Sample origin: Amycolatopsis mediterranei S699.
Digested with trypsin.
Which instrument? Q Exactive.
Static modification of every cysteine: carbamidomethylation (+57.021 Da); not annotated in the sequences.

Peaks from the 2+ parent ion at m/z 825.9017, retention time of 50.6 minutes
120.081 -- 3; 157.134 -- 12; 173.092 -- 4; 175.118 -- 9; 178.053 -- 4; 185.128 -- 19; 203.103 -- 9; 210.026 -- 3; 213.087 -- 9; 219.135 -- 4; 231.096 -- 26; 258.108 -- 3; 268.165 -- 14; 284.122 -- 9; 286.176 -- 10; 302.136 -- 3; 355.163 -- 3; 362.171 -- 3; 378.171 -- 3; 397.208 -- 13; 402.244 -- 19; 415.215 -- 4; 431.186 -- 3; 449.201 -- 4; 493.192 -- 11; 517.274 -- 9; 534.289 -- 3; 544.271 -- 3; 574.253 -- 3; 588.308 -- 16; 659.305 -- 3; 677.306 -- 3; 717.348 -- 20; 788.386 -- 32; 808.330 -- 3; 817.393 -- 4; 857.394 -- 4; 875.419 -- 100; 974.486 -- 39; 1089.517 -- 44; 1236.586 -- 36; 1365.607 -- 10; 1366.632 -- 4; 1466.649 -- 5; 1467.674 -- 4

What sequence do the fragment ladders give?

The precursor appears at m/z 825.9017 with charge 2+; its neutral mass is 1649.789 Da.

y series, reading in from the C-terminus, initial value water plus a proton (19.018):
y1 175.118: +156.100 = R
y3 402.244: +227.126 = a gap, perhaps A + R, or L/I + N, or Q + V
y4 517.274: +115.030 = D
y5 588.308: +71.034 = A
y6 717.348: +129.040 = E
y7 788.386: +71.038 = A
y8 875.419: +87.033 = S
y9 974.486: +99.067 = V
y10 1089.517: +115.031 = D
y11 1236.586: +147.069 = F
What remains between the final y ion and the whole peptide (MH+)? 414.21 = a gap of unknown composition

b series read N-terminus first; origin at a proton (1.007):
b2 185.128: +184.121 = a gap, perhaps A + L/I
b3 286.176: +101.048 = T
b4 415.215: +129.039 = E
b6 677.306: +262.091 = a gap, perhaps D + F, or M + M

Putting the steps together: (184.121 Da)TEFDVSAEAD(227.126 Da)R. This is not a full sequence.

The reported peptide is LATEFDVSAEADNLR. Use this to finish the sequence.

LA accounts for the 184.121 gap (calc. 184.121).
NL accounts for the 227.126 gap (calc. 227.127).
Calculated mass 1649.790 Da; observed 1649.789 Da.

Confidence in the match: 0.99
What each peak is: 120.081 imm F; 157.134 a2; 173.092 int(AT); 175.118 y1; 185.128 b2; 203.103 int(TE-28); 213.087 int(TE-18); 231.096 int(TE); 268.165 b3-18; 284.122 int(ATE-18); 286.176 b3; 302.136 int(ATE); 362.171 int(FDV); 397.208 b4-18; 402.244 y3; 415.215 b4; 449.201 int(ATEF); 493.192 int(TEFD); 517.274 y4; 544.271 b5-18; 588.308 y5; 659.305 b6-18; 677.306 b6; 717.348 y6; 788.386 y7; 817.393 precursor-17^2+; 875.419 y8; 974.486 y9; 1089.517 y10; 1236.586 y11; 1365.607 y12; 1466.649 y13